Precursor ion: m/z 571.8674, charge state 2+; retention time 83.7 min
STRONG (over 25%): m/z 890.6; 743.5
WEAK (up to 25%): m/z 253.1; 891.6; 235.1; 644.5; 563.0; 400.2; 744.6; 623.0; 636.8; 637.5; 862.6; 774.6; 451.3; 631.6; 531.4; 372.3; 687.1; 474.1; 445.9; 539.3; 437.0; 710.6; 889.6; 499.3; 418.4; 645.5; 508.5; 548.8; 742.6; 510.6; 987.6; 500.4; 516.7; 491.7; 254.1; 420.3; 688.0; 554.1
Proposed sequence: (tmtpro)-LLIVFPH (confident, 99%)
Formula: C51[13C]7H92N10[15N]2O11; Calculated monoisotopic mass: 1141.7184 Da; Intensity explained: 77%; Cleavage: one end was not made by the enzyme; Order taken from the database: none
Ion assignments: y2-H2O at 235.1, y2 at 253.1, y3 at 400.2, b1 at 418.4, y4 at 499.3, b2 at 531.4, precursor-H2O++ at 563.0, b3 at 644.5, b3 13C at 645.5, b4 at 743.5, b4 13C at 744.6, a5 at 862.6, b5 at 890.6, b5 13C at 891.6, b6 at 987.6

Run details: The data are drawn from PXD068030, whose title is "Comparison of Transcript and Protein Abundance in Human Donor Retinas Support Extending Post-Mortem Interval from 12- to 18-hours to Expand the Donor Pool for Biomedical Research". In terms of species, the sample is from Homo sapiens. The study tested whether extending the post-mortem interval from 12 to 18 hours changes transcript and protein abundance in human donor retinas. Paired eyes from 7 donors were used: the right eye retina was preserved at 12 hours and the left eye at 18 hours. Proteins were measured by TMTpro 16-plex quantitative proteomics, with all samples in one multiplex split into high-pH fractions. Retina punches were lysed in SDS/TEAB by bead beating and sonication, then S-Trap trypsin digested and TMTpro 16-plex labelled. The mixture was split into 20 online high-pH fractions, then run on low-pH 140-min RP LC on an Orbitrap Eclipse with SPS-MS3. Recorded for this sample: material: retina (macular punch inferior to fovea); mixed in multiplex: post-mortem interval 12 h and 18 h, 7 donors; fraction: high pH fraction 34% acetonitrile. The peptides come from proteins digested with trypsin. Measured on Orbitrap Eclipse (CID). The fragment scans are low resolution (about ±0.5 m/z).